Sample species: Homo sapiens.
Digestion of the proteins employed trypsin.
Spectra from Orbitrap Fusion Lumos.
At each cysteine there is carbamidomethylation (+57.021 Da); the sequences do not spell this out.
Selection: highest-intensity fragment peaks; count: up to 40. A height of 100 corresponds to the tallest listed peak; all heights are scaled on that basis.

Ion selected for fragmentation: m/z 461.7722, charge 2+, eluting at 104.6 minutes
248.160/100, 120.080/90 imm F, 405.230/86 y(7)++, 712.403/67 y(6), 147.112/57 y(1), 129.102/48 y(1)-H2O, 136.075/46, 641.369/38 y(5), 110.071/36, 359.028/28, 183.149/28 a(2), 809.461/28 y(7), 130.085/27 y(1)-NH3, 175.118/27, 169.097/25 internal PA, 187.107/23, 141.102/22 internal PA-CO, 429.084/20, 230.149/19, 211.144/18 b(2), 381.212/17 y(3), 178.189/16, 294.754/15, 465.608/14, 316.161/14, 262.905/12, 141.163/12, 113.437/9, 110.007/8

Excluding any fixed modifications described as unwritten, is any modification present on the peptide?
No, none to report.

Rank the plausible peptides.
LPAFLSFK, near certain

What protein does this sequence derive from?
Anoctamin-8 (ANO8, Q9HCE9), residues 1021 to 1028.

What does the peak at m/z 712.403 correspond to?
m/z 712.403 is assigned as y(6), that is, the last 6 residues (AFLSFK), charge 1+.